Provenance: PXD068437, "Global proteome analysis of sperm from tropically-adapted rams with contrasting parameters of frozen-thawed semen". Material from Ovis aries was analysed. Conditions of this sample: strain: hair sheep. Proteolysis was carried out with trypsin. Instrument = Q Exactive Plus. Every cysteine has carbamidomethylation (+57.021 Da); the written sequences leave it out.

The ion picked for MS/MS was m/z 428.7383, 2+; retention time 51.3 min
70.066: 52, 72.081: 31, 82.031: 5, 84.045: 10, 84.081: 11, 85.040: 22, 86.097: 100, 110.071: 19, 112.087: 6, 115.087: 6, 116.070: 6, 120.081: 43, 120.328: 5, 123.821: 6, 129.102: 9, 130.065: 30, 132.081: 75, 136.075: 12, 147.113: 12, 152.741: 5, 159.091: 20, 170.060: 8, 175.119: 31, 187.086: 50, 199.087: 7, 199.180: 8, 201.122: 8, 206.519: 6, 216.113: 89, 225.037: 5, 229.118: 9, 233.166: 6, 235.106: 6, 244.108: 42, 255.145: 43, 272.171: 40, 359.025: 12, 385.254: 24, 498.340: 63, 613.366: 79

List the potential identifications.
GWDLLPR
Conf.: very high

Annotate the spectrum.
ion	m/z
Imm-L/I	86.097
a2	216.113
y5	613.366
y4	498.340
Imm-P	70.066
y2-NH3	255.145
b2	244.108
y2	272.171
y1	175.119
y3	385.254
Imm-W	159.091
internal-DL	229.118
internal-DL-CO	201.122
Imm-R-NH3	112.087